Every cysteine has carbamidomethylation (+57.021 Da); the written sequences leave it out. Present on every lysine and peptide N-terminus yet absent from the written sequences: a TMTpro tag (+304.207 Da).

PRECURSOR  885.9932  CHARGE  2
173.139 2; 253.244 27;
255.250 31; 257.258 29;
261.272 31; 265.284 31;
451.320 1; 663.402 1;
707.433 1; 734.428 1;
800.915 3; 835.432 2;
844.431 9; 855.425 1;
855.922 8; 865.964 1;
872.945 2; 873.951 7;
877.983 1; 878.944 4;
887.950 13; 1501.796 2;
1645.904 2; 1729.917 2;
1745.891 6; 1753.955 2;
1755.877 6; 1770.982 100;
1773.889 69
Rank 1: SLASAQSDQQK
Conf.: 90%
Bonds covered: 4 of 10
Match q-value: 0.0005
Protein match: GPN-loop GTPase (Gpn1, G3GW97)
Species: Cricetulus griseus
Measured neutral mass: 1769.972 Da
Residues the ladder does not order: S1-S4, Q6-D8
Ion assignments: y1 = 451.320 | b4 = 663.402 | y3 = 707.433 | b5 = 734.428 | parent = 1770.982

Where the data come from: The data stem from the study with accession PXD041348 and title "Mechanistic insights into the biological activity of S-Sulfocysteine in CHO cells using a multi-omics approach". Species: Cricetulus griseus. Experimental condition: run type: fraction series; strain: CHO-K1 GS; material: cells; extract: tryptic peptides, high pH reversed-phase fraction; fraction: fraction 2. The enzyme used for digestion was trypsin. The mass spectrometer used for acquisition was timsTOF Pro.